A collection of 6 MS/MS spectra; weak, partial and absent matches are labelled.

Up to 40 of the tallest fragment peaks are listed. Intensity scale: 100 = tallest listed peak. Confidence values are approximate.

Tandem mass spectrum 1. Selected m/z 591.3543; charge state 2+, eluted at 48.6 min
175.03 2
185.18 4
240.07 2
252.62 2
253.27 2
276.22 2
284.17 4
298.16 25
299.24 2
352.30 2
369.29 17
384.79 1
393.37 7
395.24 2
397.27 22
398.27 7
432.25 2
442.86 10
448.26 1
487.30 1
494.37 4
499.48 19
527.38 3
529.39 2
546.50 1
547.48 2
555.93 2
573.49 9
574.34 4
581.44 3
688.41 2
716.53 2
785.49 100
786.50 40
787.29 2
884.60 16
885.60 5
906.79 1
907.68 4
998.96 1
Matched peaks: 785.49: y7; 786.50: y7 isotope; 298.16: b3; 397.27: b4; 499.48: y9++; 369.29: a4; 884.60: y8; 442.86: y8++; 398.27: b4 isotope; 393.37: y7++; 885.60: y8 isotope; 185.18: b2; 494.37: b5; 688.41: y6; 276.22: y2; 432.25: y4
First choice: ALLVPQQGVTR (prob. 0.55) / AILVPQQGVTR (prob. 0.40)
The I/L forms fit the peaks equally well.
Precursor neutral mass: 1180.694 Da

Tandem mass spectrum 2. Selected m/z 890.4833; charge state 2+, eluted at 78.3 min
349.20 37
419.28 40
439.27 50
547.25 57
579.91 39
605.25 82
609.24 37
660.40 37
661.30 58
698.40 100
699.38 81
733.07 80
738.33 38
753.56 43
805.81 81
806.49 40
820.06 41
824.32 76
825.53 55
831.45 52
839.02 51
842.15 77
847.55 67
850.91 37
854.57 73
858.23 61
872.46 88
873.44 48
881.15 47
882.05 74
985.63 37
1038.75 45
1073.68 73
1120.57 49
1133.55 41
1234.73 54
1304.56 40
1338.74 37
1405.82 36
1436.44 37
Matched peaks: 698.40: y15++; 872.46: y10; 605.25: y13++; 547.25: y7; 1120.57: b11; 873.44: y10 isotope; 1304.56: b13; 419.28: y5; 1338.74: y14; 660.40: y8; 985.63: y11
First choice: AVVN[+0.9840]GEHSLLVLAGAGSGK (prob. 0.90)
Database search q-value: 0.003
Precursor neutral mass: 1778.952 Da

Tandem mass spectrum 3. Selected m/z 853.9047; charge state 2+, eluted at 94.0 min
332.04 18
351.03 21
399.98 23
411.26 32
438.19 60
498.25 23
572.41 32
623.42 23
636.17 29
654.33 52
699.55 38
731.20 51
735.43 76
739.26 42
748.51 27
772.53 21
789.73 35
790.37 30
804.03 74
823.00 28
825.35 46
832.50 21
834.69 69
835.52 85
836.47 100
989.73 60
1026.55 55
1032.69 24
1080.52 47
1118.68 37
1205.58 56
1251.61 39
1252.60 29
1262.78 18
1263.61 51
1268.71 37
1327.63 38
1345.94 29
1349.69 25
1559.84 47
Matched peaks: 989.73: y8; 438.19: y4; 1205.58: y10; 1559.84: b14; 1268.71: b11; 1118.68: y9; 748.51: y6; 1349.69: y12; 351.03: y3; 1262.78: y11
First choice: ENLSGSEQIFYSGFK via the M+1 peak (prob. 0.75) / EN[+0.9840]LSGSEQIFYSGFK (prob. 0.20)
The 1 Da shift has two readings: isotope or deamidation.
Precursor neutral mass: 1705.795 Da (M+1 peak)

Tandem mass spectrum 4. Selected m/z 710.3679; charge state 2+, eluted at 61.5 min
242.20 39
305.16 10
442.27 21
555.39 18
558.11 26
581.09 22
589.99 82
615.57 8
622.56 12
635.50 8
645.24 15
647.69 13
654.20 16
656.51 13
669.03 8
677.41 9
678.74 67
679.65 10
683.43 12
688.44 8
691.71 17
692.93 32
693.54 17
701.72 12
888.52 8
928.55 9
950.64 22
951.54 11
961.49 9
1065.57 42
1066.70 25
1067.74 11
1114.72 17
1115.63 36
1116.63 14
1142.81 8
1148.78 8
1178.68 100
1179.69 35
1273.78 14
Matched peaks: 1178.68: y10; 589.99: y10++; 1065.57: y9; 242.20: b2; 1115.63: b9; 1179.69: y10 isotope; 1066.70: y9 isotope; 581.09: y10-H2O++; 950.64: y8; 442.27: y4; 555.39: y5; 654.20: y11++; 1273.78: b11; 1116.63: b9 isotope; 656.51: y6; 701.72: precursor-H2O++; 951.54: y8 isotope; 305.16: y3; 961.49: b8-NH3
First choice: LQLN[+0.9840]FM[+15.9949]TIHASK (prob. 0.98)
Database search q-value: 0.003
Precursor neutral mass: 1418.721 Da

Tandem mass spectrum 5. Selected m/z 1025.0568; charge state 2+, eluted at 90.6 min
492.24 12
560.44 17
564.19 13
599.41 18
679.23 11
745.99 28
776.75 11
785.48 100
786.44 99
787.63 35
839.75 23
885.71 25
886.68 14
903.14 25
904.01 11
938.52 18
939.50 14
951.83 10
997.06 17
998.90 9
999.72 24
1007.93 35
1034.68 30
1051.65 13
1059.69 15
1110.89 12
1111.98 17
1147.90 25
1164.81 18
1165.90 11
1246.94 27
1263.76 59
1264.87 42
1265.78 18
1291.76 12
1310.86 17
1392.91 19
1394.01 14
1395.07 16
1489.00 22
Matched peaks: 1263.76: b12; 1264.87: b12 isotope; 1034.68: b10-NH3; 885.71: y8; 938.52: b9; 1164.81: b11; 1111.98: y10; 560.44: y5; 886.68: y8 isotope; 1051.65: b10; 1165.90: b11 isotope; 998.90: y9
First choice: IDEGIQPNAILVPQ[+0.9840]QGVTR (prob. 0.50) / IDEGIQPNAILVPQQ[+0.9840]GVTR (prob. 0.20) / other (prob. 0.30)
The site of the modification is ambiguous.
Precursor neutral mass: 2048.099 Da

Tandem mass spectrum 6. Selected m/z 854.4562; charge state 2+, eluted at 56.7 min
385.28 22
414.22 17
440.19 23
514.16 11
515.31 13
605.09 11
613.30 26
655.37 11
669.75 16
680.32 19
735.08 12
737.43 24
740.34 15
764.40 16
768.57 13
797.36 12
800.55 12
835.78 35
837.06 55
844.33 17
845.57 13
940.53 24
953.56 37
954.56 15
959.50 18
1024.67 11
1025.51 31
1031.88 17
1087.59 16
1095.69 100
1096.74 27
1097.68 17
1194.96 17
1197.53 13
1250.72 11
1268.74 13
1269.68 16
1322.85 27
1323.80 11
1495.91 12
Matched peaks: 1095.69: y12; 953.56: y10; 1096.74: y12 isotope; 613.30: b6; 737.43: b8-H2O; 940.53: b10; 385.28: b4; 954.56: y10 isotope; 768.57: y8; 1268.74: b14; 1323.80: y14; 1250.72: b14-H2O; 655.37: y7; 514.16: b5; 1024.67: y11
First choice: AQNAQ[+0.9840]VAAGQLGGTPPVK (prob. 0.50) / AQN[+0.9840]AQVAAGQLGGTPPVK (prob. 0.25) / AQ[+0.9840]NAQVAAGQLGGTPPVK (prob. 0.10)
The site of the modification is ambiguous.
Precursor neutral mass: 1706.898 Da

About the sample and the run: The digesting enzyme was trypsin. Fragmentation was done with CID. Fragment masses are of low resolution, good to about 0.5 m/z.